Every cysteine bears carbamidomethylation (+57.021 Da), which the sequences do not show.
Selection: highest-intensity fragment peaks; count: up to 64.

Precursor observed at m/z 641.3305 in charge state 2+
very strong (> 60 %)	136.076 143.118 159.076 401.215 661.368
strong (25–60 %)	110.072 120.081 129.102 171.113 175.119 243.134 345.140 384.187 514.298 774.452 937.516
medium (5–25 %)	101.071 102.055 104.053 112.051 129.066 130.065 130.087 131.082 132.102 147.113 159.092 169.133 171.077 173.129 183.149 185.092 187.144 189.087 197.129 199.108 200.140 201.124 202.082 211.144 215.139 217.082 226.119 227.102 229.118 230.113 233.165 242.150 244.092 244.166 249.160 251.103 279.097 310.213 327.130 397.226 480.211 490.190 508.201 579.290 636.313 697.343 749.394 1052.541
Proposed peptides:
1) TGADYIFIPER | 90%
Molecular formula: C59H88N14O18
Theoretical neutral mass: 1280.6401 Da
Backbone bonds with an ion: 8 of 10
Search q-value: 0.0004
Order not fixed by the main ion series: T1-G2, P9-E10
Fragment matches: int(GA-CO) = 101.071; immonium E = 102.055; immonium F = 120.081; int(GA) = 129.066; a2 = 131.082; immonium Y = 136.076; b2 = 159.076; y1 = 175.119; int(IP-CO) = 183.149; int(PE-CO) = 199.108; int(IP) = 211.144; int(PE) = 227.102; b3 = 230.113; int(GAD) = 244.092; int(DY-CO) = 251.103; int(DY) = 279.097; b4-H2O = 327.130; b4 = 345.140; y3-NH3 = 384.187; y3 = 401.215; a5 = 480.211; b5-H2O = 490.190; b5 = 508.201; y4 = 514.298; y5 = 661.368; y6 = 774.452; y7 = 937.516; y8 = 1052.541

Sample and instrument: The sample under study is from Saccharomyces cerevisiae. Sample conditions: material: affinity-purified protein complexes from cell lysate; medium: YPD rich medium; time: grown to OD600 1.0; extract: anti-FLAG or IgG bead affinity purification, on-bead trypsin digest. The digesting enzyme was trypsin. Spectra from Q Exactive HF, fragmentation method HCD.